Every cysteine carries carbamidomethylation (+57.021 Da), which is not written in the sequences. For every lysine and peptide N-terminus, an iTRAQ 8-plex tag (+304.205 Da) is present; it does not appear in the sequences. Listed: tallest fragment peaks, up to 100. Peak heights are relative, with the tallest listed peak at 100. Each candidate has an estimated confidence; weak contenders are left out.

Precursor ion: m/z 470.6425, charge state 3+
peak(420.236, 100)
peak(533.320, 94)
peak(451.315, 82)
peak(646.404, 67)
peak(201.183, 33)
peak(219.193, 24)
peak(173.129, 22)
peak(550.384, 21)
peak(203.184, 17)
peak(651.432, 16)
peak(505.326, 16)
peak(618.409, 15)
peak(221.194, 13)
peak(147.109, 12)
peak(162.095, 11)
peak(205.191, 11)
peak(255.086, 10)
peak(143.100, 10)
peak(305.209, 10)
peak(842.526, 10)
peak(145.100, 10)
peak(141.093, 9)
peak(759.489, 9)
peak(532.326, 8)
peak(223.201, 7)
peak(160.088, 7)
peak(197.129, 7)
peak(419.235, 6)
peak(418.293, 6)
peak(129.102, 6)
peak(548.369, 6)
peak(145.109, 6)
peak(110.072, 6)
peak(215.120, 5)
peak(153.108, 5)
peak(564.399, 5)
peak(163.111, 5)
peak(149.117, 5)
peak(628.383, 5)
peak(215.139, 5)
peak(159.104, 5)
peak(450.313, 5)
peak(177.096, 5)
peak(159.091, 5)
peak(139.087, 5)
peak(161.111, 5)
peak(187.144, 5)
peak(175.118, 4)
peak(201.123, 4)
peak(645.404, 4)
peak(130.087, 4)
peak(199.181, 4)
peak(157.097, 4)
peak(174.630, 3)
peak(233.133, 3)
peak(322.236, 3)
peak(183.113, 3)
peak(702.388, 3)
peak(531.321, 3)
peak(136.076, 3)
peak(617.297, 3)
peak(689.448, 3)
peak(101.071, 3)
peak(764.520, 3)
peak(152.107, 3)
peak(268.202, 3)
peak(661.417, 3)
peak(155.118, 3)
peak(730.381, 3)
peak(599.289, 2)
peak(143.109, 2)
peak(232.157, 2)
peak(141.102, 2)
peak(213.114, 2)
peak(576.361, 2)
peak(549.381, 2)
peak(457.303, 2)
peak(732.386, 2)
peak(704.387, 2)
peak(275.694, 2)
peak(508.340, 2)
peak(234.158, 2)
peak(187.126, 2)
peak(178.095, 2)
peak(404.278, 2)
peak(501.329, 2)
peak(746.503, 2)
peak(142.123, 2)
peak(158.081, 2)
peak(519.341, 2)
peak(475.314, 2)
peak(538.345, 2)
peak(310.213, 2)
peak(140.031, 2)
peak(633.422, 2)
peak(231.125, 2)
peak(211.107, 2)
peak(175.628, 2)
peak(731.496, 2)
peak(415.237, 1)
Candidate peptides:
* DLLLTVK, probability 98%
Formula: C51[13C]14H116N14[15N]2O17 | Calculated mass: 1408.9115 Da | Precursor error: -4.1 ppm | Precursor neutral mass: 1408.906 Da | Order taken from the database: none
Ion assignments: 451.315 [y1]; 550.384 [y2]; 275.694 [y2^2+]; 651.432 [y3]; 764.520 [y4]; 420.236 [b1]; 533.320 [b2]; 646.404 [b3]; 759.489 [b4]; 633.422 [y3-H2O]; 746.503 [y4-H2O]; 842.526 [b5-H2O]; 505.326 [a2]; 618.409 [a3]; 731.496 [a4]; 173.129 [int(TV-CO)]; 183.113 [int(TV-H2O)]; 187.144 [int(LT-CO)]; 197.129 [int(LT-H2O)]; 201.123 [int(TV)]; 215.139 [int(LT)]; 305.209 [intact tag]

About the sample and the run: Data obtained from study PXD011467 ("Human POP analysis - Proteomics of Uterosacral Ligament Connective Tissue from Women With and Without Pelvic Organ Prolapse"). The biological material was derived from Homo sapiens. Recorded for this sample: material: uterosacral ligament connective tissue. The sample was digested using trypsin. The mass spectrometer was Q Exactive.